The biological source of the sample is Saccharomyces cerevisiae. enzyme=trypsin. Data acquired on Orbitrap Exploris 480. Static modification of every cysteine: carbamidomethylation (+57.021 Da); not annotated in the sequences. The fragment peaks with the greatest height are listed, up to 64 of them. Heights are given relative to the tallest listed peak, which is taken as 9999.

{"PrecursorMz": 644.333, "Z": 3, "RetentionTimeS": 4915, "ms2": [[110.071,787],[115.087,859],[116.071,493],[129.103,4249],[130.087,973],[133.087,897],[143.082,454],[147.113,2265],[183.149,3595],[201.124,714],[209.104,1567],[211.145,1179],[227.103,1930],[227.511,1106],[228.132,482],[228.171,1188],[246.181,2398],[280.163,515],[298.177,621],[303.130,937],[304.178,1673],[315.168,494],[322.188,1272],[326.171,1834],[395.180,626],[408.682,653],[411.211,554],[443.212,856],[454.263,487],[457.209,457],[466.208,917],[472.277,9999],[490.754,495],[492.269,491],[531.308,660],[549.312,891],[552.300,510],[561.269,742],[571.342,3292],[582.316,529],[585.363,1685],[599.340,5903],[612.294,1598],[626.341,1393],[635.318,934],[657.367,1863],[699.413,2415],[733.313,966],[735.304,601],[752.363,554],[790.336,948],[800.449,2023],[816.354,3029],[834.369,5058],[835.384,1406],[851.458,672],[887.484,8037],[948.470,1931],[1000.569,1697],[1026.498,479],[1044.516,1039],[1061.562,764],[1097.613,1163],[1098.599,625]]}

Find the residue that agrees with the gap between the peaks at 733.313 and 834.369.
They sit 101.056 apart, and that matches threonine (T) (residue mass 101.048).

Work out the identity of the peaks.
- 129.103: y1-18
- 130.087: y1-17
- 147.113: y1
- 201.124: int LS
- 211.145: b2-17
- 227.103: int PE
- 228.132: y4-17^2+
- 228.171: b2
- 246.181: y2
- 280.163: int PLS-18
- 298.177: int PLS
- 303.130: int STN
- 315.168: int KDA
- 326.171: b3-17
- 408.682: b8-18^2+
- 454.263: y4-18
- 457.209: b9-18^2+
- 466.208: b9^2+
- 472.277: y4
- 492.269: y9-17^2+
- 549.312: y10^2+
- 561.269: b5
- 585.363: y5
- 699.413: y6
- 733.313: b7
- 800.449: y7
- 816.354: b8-18
- 834.369: b8
- 887.484: y8
- 1000.569: y9
- 1026.498: b10-18
- 1044.516: b10
- 1097.613: y10

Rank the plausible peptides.
VKDAM[Oxidation]N[Deamidated]GTPLSTNIPEVK, highly likely, 95%

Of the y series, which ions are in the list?
y1, y2, y4, y5, y6, y7, y8, y9 and y10.